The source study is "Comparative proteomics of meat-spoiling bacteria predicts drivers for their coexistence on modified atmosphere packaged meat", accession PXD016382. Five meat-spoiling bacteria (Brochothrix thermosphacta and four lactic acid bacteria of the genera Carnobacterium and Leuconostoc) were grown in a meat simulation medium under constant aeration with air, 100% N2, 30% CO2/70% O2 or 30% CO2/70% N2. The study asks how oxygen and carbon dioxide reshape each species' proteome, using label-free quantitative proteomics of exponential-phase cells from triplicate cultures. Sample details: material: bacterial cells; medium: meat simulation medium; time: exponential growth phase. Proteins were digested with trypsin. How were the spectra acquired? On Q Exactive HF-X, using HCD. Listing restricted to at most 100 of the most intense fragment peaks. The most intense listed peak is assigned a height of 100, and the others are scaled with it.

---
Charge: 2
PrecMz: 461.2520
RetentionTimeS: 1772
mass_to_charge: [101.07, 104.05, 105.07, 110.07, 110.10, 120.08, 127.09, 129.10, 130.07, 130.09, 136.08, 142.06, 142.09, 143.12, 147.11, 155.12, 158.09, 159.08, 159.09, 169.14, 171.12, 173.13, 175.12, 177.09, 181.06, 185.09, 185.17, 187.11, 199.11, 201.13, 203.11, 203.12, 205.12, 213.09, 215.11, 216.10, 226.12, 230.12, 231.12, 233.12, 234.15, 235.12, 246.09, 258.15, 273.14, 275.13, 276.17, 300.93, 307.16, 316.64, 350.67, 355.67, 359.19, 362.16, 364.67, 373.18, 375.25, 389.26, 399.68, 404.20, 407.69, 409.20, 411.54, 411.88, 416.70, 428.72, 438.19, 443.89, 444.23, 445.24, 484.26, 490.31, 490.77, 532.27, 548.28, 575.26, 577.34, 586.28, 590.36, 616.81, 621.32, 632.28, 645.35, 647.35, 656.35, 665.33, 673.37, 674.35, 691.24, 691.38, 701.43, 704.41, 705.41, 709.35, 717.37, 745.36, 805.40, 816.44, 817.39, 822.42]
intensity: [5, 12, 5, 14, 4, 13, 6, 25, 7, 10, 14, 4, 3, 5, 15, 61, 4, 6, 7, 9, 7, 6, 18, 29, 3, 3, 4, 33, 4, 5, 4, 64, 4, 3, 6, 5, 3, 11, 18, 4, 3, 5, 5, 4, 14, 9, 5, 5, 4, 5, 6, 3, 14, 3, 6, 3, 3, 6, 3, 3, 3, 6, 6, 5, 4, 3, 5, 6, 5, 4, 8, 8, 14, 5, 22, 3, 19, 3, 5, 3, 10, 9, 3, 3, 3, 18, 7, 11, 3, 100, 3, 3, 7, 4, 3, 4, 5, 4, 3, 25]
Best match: VMNSTLTR [very high, 99%]
Calculated mass: 920.4750 Da
Share of listed intensity explained: 32%
Bond coverage: 7 of 7
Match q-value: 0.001
Specificity: one end was not made by the enzyme
Identified fragments: y6+ at 691.38, a2+ at 203.12, y7+ at 822.42, y5+ at 577.34, y1+ at 175.12, b2+ at 231.12, Imm-M at 104.05, y6-NH3+ at 674.35, y4+ at 490.31, y6-H2O+ at 673.37, y3+ at 389.26, y7-NH3+ at 805.40, y2+ at 276.17, y1-NH3+ at 158.09